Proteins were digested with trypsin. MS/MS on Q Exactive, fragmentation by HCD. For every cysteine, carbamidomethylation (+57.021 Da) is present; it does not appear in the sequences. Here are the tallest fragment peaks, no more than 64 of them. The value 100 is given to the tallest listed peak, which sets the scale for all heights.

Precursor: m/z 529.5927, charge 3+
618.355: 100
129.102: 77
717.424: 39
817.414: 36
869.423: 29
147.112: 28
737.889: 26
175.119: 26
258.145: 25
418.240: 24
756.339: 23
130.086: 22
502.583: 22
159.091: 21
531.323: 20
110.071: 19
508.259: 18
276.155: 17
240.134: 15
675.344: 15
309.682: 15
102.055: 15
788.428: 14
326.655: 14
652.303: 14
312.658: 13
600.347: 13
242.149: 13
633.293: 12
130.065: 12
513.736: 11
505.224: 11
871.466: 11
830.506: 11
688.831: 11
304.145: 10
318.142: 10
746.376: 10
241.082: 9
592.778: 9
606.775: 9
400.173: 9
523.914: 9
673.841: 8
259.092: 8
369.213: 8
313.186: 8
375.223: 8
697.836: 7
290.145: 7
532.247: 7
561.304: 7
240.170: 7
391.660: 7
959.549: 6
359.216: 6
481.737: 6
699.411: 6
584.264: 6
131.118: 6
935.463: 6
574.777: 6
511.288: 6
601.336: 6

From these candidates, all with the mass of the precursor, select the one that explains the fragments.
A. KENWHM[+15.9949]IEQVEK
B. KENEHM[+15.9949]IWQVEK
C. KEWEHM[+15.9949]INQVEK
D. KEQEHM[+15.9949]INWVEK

Option: D; peptide: KEQEHM[+15.9949]INWVEK. Matches (b and y ions) = 5 for A, 5 for B, 5 for C and 13 for D.

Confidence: near certain
Peak identities:
147.11	y1+
276.16	y2+
375.22	y3+
561.30	y4+
675.34	y5+
788.43	y6+
935.46	y7+
258.15	b2+
652.30	b5+
326.66	b5++
400.17	b6++
513.74	b8++
606.78	b9++
129.10	y1-H2O+
130.09	y1-NH3+
871.47	y7-CH4SO+
592.78	y9-NH3++
240.13	b2-H2O+
318.14	b5-NH3++
391.66	b6-NH3++
505.22	b8-NH3++
508.26	prec-CH4SO+++
523.91	prec-NH3+++
102.06	E immonium
110.07	H immonium
159.09	W immonium